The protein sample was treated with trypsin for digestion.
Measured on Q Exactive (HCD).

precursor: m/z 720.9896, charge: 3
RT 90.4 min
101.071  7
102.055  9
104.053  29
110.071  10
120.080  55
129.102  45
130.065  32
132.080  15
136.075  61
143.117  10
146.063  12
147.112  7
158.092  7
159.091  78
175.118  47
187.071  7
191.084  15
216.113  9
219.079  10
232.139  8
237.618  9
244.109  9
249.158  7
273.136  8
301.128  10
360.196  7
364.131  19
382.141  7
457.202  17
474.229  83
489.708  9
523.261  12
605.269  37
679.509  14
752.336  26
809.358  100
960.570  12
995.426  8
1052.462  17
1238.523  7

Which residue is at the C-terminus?
It is arginine (R).

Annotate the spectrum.
y_7 (809.358), y_4 (474.229), imm(W) (159.091), imm(Y) (136.075), imm(F) (120.080), y_1 (175.118), y_5 (605.269), imm(M) (104.053), y_6 (752.336), b_3-H2O (364.131), y_4-NH3 (457.202), y_9 (1052.462), a_2 (191.084), b_2 (219.079), internal-NW (301.128), internal-WG-CO (216.113), y_4++ (237.618), imm(E) (102.055), internal-WG (244.109), y_8-NH3++ (489.708), internal-NW-CO (273.136), b_3 (382.141), y_11 (1238.523), y_1-NH3 (158.092), internal-GE (187.071)

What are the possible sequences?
{"MSYLKNWGEGWGFMPSDR": 0.99}

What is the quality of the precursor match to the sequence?
That is an error of -4.0 ppm, since the calculated m/z is 720.9925.